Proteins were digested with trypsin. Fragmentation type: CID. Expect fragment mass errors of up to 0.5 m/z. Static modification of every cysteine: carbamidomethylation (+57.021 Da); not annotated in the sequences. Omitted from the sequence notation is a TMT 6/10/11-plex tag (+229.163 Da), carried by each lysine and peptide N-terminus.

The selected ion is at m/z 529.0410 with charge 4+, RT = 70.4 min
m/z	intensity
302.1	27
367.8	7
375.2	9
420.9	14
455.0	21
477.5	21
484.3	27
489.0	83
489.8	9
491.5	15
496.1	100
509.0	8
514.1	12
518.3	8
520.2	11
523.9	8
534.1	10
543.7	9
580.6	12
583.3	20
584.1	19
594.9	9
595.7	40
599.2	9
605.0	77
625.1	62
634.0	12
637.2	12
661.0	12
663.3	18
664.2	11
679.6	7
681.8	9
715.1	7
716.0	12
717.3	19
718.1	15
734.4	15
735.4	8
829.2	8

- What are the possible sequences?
  LLSHCLLVTLASHHPAD 99%

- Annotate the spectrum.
  b14(3+) (605.0); b9-18(2+) (625.1); y3 (302.1); b6(2+) (477.5); b8(2+) (583.3); y6 (663.3); y7 (734.4); b5(2+) (420.9); b9(2+) (634.0); b7(2+) (534.1); y7+i (735.4); y7(2+) (367.8)

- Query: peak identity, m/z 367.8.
  The peak at m/z 367.8 comes from y7(2+), that is, the last 7 residues (ASHHPAD), charge 2+.